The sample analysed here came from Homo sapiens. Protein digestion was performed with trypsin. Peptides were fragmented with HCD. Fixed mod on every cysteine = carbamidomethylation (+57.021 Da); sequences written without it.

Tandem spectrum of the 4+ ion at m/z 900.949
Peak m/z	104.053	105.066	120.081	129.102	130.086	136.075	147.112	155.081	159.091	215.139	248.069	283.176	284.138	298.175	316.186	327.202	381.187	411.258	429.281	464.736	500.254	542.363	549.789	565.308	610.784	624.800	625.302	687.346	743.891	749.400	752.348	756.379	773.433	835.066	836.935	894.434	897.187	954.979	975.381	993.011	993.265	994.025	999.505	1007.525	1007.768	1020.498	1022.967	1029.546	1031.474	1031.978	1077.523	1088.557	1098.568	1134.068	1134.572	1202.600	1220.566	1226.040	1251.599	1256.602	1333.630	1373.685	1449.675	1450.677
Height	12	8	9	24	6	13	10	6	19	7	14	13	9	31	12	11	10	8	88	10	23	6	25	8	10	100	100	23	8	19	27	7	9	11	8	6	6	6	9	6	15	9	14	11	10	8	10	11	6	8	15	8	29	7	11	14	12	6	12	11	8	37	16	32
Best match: KDHPFGFVAVPTKNPDGTMNLMNWECAIPGKK selected as M+1
Confidence: 90%
Mods: only the fixed ones | Chemical formula: C161H247N43O45S3 | Cleavages seen: 16 of 31 | Taxon: Homo sapiens | Neutral mass: 3599.767 Da (M+1 peak) | Residues whose order the peaks leave open: K1-H3, P4-F5, G6-V8, P11-N14, P15-T18, W24-E25, C26-A27, P29-K31
Explained peaks: 147.112 [y1]; 429.281 [y4]; 542.363 [y5]; 773.433 [y7]; 1088.557 [y9]; 1202.600 [y10]; 1333.630 [y11]; 1031.474 [y18²⁺]; 1251.599 [y22²⁺]; 381.187 [b3]; 625.302 [b5]; 464.736 [b8²⁺]; 999.505 [b9]; 500.254 [b9²⁺]; 1098.568 [b10]; 549.789 [b10²⁺]; 954.979 [b18²⁺]; 1020.498 [b19²⁺]; 1077.523 [b20²⁺]; 1134.068 [b21²⁺]; 756.379 [b21³⁺]; 1256.602 [b23²⁺]; 129.102 [y1-H2O]; 130.086 [y1-NH3]; 1022.967 [y18-NH3²⁺]; 155.081 [internal PG]; 283.176 [internal PGK]; 298.175 [internal VPT]; 327.202 [internal PTK]; 104.053 [immonium M]; 120.081 [immonium F]; 159.091 [immonium W]; 1031.978 [y18²⁺+i]; 1134.572 [b21²⁺+i]